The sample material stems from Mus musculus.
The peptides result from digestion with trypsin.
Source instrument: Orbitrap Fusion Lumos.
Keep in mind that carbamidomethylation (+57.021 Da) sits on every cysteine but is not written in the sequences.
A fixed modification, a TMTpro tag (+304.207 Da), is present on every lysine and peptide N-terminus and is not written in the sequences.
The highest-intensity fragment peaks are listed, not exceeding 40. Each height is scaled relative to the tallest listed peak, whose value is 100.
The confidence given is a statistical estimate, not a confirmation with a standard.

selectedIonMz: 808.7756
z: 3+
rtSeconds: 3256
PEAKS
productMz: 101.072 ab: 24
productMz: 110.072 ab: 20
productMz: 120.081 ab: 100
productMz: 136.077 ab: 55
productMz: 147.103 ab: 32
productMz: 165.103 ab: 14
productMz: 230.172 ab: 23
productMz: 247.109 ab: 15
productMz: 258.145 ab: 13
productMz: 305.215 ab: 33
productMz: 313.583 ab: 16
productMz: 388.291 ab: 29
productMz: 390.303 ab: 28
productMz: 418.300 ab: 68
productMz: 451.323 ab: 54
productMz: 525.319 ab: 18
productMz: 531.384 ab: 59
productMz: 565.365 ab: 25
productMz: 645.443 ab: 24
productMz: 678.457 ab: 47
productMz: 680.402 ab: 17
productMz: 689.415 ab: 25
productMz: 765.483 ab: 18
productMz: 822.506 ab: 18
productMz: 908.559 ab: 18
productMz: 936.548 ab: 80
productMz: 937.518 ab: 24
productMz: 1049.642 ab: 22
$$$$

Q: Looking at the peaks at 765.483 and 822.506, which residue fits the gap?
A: With a residue mass of 57.021, glycine (G) matches the gap of 57.023.

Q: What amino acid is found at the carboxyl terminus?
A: The residue is lysine (K).

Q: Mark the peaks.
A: 120.081 [Imm-F], 936.548 [b6], 418.300 [b1], 531.384 [b2], 136.077 [Imm-Y], 451.323 [y1], 678.457 [b3], 305.215 [cleaved tag], 390.303 [a1], 565.365 [y2], 101.072 [Imm-Q], 1049.642 [b7], 908.559 [a6], 822.506 [b5], 765.483 [b4], 680.402 [y3]

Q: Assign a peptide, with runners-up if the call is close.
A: IIFSGNLFQYQEDNK
Estimated probability: 0.99
Could also be: none

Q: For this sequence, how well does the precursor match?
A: The calculated value is m/z 808.7733, and the resulting error is +2.8 ppm.

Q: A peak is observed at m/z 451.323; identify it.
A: At m/z 451.323: y1, corresponding to the last residue (K), charge 1+.

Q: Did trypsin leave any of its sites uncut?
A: No missed cleavages.

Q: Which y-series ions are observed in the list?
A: y1, y2 and y3.